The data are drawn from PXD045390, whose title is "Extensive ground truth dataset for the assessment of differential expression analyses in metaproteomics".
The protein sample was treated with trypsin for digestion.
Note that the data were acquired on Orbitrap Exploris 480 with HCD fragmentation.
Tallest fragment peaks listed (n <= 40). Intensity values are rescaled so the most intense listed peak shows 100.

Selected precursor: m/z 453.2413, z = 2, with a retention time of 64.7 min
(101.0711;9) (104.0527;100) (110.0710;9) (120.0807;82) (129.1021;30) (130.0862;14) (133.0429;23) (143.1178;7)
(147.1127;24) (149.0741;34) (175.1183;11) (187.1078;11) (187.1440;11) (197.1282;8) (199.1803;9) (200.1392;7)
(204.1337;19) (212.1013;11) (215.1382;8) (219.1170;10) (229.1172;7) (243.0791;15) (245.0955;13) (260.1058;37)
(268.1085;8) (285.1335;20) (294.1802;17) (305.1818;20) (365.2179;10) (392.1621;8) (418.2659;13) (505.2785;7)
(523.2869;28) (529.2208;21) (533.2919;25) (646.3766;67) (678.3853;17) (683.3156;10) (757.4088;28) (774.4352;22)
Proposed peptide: MQIDLTGK [very high]
Modified residues: none
Monoisotopic mass: 904.4688 Da
Matched intensity: 56%
Bond coverage: 7 of 7
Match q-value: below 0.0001
Order taken from the database: none
Fragment matches: 147.11 = y1; 204.13 = y2; 305.18 = y3; 418.27 = y4; 533.29 = y5; 646.38 = y6; 774.44 = y7; 260.11 = b2; 129.10 = y1-H2O; 130.09 = y1-NH3; 187.11 = y2-NH3; 757.41 = y7-NH3; 243.08 = b2-NH3; 187.14 = int LT-CO; 197.13 = int LT-H2O; 215.14 = int LT; 229.12 = int ID; 101.07 = imm. Q; 104.05 = imm. M
Probably co-isolated: FHPM[+15.9949]FC[+57.0215]GTAFK (3+), giving 285.13 = b2; 294.18 = y2; 365.22 = y3; 523.29 = y5; 529.22 = b4; 683.32 = y6